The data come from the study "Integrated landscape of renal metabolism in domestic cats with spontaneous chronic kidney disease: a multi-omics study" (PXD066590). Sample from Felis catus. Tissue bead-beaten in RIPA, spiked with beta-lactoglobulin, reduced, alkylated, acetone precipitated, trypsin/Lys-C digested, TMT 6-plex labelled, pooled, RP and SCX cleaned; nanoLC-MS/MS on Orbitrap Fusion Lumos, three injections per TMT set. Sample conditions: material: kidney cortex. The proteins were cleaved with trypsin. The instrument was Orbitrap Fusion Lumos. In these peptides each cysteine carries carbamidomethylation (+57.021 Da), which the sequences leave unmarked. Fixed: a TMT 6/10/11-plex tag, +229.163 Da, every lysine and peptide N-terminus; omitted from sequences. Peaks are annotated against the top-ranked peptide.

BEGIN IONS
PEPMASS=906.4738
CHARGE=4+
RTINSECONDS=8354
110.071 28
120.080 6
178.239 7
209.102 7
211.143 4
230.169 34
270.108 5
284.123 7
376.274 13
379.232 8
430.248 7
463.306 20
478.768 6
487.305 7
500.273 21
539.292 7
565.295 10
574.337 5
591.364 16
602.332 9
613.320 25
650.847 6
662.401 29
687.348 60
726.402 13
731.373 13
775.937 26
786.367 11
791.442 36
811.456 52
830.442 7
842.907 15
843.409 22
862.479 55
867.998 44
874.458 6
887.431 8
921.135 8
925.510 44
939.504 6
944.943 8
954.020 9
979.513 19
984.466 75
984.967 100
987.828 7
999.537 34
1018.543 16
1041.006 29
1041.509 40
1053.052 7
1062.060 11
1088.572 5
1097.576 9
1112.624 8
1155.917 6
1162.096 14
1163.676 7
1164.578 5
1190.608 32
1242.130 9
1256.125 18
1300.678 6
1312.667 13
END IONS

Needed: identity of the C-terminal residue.
The residue is lysine (K).

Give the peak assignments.
y1: 376.274
y2: 463.306
y3: 591.364
y4: 662.401
y5: 791.442
y6: 862.479
y7: 999.537
y7^2: 500.273
y8: 1112.624
y10: 1300.678
y10^2: 650.847
y15^2: 887.431
y16^2: 944.943
y26^3: 979.513
b2: 430.248
b5: 687.348
b7^2: 478.768
b10^2: 613.320
b12^2: 726.402
b13^2: 775.937
b14^2: 811.456
b15^2: 867.998
b16^2: 925.510
b17^2: 954.020
b18^2: 1018.543
b19^2: 1062.060
b20^2: 1097.576
b21^2: 1162.096
b22^2: 1190.608
b23^2: 1256.125
b24^2: 1312.667
b25^3: 921.135
b27^3: 987.828
y3-17: 574.337
b7-17: 939.504
b19-18^2: 1053.052
b20-18^2: 1088.572
internal-HA: 209.102
internal-PGD: 270.108
immonium H: 110.071
tag ion: 230.169

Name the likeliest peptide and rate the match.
{"AEAADLRPGDIIVAIN[Deamidated]GESAEGMLHAEAQSK": "confident"}